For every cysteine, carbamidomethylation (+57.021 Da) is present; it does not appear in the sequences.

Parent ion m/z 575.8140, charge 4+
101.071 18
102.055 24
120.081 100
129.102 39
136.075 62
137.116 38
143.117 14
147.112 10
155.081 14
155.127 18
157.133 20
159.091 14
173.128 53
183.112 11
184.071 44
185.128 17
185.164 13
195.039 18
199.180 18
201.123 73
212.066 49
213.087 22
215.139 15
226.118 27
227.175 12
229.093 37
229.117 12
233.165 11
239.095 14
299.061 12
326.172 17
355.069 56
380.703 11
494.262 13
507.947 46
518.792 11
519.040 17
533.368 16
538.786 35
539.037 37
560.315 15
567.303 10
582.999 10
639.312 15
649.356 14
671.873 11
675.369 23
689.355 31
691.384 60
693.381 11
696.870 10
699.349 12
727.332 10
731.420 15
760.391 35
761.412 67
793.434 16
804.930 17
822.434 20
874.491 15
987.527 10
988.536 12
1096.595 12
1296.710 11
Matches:
#1 NNPDLYLKELLNLAENNKGK (90%)
Formula: C101H166N28O33; Precursor error: +4.2 ppm; Explained intensity: 31%; Bond coverage: 8 of 19; Protein match: Deoxyribonuclease TATDN1 (TATDN1, Q6P1N9); Residues: 87-106; Protein's organism: Homo sapiens; Neutral mass: 2299.227 Da; Residues whose order the peaks leave open: P3-L5, Y6-K8, E9-L11, N12-L13, N16-G19
Fragment matches: 136.075: imm(Y); 691.384: y18(3+); 212.066: b2-NH3; 129.102: y1-H2O; 229.093: b2; 760.391: y7; 689.355: y6; 102.055: imm(E); 519.040: y18(4+) iso1; 326.172: internal PDL; 560.315: y5; 494.262: y9(2+); 988.536: y9 iso1; 380.703: y7(2+); 518.792: y18(4+); 671.873: y12(2+); 987.527: y9; 147.112: y1; 582.999: y15(3+)

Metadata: The origin of the sample is Homo sapiens. Conditions of this sample: material: prostate tissue (FFPE radical prostatectomy); extract: whole cell protein extract, SAX fractionated; method: Super-SILAC spike-in reference, Q Exactive. Proteins were digested with trypsin. How were the ions fragmented? By HCD.